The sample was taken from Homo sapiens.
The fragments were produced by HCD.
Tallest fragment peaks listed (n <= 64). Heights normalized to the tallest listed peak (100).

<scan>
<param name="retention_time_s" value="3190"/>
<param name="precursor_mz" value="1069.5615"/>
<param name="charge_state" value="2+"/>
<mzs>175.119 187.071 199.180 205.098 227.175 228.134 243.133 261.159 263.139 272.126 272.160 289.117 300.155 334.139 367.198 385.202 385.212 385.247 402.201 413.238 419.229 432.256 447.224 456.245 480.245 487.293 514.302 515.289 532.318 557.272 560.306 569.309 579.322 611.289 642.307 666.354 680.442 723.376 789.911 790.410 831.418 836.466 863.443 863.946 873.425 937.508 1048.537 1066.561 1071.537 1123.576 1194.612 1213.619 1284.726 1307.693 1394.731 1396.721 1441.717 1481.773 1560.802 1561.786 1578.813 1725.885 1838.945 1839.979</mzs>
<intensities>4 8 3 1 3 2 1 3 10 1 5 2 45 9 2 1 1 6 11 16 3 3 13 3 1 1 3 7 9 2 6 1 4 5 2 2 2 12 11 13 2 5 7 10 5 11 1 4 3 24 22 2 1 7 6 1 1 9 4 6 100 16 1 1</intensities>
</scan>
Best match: GELLFPSSLAGETLGSFSGLR 99%
Theoretical neutral mass: 2137.1055 Da
Cleavages seen: 17 of 20
Observed mass: 2137.108 Da
Residues the ladder does not order: G1-E2, S18-L20
Annotation:
- 175.119: y1+
- 187.071: b2+
- 199.180: int. LL-CO
- 227.175: int. LL
- 243.133: int. EL
- 261.159: int. LF
- 272.126: int. PSS
- 272.160: a3+
- 300.155: b3+
- 385.247: a4+
- 413.238: b4+
- 432.256: y4+
- 456.245: int. PSSLA
- 560.306: b5+
- 579.322: y5+
- 666.354: y6+
- 723.376: y7+
- 789.911: y16++
- 790.410: y16++ iso1
- 831.418: b8+
- 836.466: y8+
- 863.443: y17++
- 863.946: y17++ iso1
- 937.508: y9+
- 1048.537: y10-H2O+
- 1066.561: y10+
- 1123.576: y11+
- 1194.612: y12+
- 1307.693: y13+
- 1394.731: y14+
- 1481.773: y15+
- 1560.802: y16-H2O+
- 1561.786: y16-NH3+
- 1578.813: y16+
- 1725.885: y17+
- 1838.945: y18+